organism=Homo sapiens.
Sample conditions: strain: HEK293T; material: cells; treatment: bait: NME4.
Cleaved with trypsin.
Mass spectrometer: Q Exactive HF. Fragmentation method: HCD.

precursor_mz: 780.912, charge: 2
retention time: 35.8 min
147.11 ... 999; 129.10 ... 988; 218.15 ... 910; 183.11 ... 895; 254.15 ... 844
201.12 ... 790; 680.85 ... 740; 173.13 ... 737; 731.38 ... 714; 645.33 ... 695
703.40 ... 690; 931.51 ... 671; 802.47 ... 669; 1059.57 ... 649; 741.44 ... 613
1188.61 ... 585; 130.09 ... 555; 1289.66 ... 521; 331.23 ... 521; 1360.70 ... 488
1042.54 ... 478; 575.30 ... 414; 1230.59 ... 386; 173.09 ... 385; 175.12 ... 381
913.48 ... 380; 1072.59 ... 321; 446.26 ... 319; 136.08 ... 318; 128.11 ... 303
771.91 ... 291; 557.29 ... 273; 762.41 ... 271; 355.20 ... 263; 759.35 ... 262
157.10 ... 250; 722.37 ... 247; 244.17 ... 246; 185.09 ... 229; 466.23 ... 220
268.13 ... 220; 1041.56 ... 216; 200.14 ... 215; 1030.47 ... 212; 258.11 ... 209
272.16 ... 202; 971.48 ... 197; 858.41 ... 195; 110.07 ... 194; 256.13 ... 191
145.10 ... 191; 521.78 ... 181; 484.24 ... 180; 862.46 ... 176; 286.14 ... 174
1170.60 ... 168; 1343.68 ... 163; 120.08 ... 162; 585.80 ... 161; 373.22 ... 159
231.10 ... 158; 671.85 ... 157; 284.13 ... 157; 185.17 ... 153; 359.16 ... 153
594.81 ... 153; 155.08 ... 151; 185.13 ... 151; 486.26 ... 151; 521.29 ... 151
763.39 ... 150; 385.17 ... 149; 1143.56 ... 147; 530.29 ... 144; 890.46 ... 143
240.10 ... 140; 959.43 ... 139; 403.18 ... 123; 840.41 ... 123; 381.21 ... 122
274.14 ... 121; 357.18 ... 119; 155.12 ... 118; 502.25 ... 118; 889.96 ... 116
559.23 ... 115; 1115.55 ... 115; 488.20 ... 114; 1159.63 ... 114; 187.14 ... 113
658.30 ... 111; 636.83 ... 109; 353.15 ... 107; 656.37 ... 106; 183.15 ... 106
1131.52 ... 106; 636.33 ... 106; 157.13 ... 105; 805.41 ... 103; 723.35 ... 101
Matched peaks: 129.10 = y(1)-H2O | 130.09 = y(1)-NH3 | 145.10 = internal TA-CO | 147.11 = y(1) | 155.08 = internal TA-H2O | 157.13 = internal IA-CO | 173.09 = internal TA | 173.13 = a(2) | 183.11 = b(2)-H2O | 185.13 = internal IA | 200.14 = y(2)-H2O | 201.12 = b(2) | 218.15 = y(2) | 231.10 = internal TE | 240.10 = internal EQ-H2O | 244.17 = a(3) | 254.15 = b(3)-H2O | 256.13 = internal TAT-H2O | 258.11 = internal EQ | 272.16 = b(3) | 274.14 = internal TAT | 331.23 = y(3) | 355.20 = b(4)-H2O | 357.18 = internal QEV | 359.16 = internal TEQ | 403.18 = internal TATE | 446.26 = y(4) | 484.24 = b(5)-H2O | 488.20 = internal TEQE | 502.25 = b(5) | 521.29 = y(9)-H2O^2 | 521.78 = y(9)-NH3^2 | 530.29 = y(9)^2 | 557.29 = y(5)-H2O | 575.30 = y(5) | 585.80 = y(10)-H2O^2 | 594.81 = y(10)^2 | 636.33 = y(11)-H2O^2 | 636.83 = y(11)-NH3^2 | 645.33 = y(11)^2 | 671.85 = y(12)-H2O^2 | 680.85 = y(12)^2 | 703.40 = y(6) | 722.37 = y(13)-H2O^2 | 731.38 = y(13)^2 | 759.35 = b(7) | 771.91 = p-H2O^2 | 802.47 = y(7) | 840.41 = b(8)-H2O | 931.51 = y(8) | 1041.56 = y(9)-H2O | 1042.54 = y(9)-NH3 | 1059.57 = y(9) | 1115.55 = b(10) | 1170.60 = y(10)-H2O | 1188.61 = y(10) | 1230.59 = b(11) | 1289.66 = y(11) | 1343.68 = b(12) | 1360.70 = y(12)
Best candidate: VTATEQEVKEDIAK [secure]
Modified residues: none; Elemental formula: C66H113N17O26; Theoretical neutral mass: 1559.8043 Da; Explained intensity: 74%; Bonds covered: 13 of 13; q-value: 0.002; Protein: Heat shock protein 75 kDa, mitochondrial (TRAP1, Q12931); Protein positions: 453-466; Taxon: Homo sapiens; Termini: one end was not made by the enzyme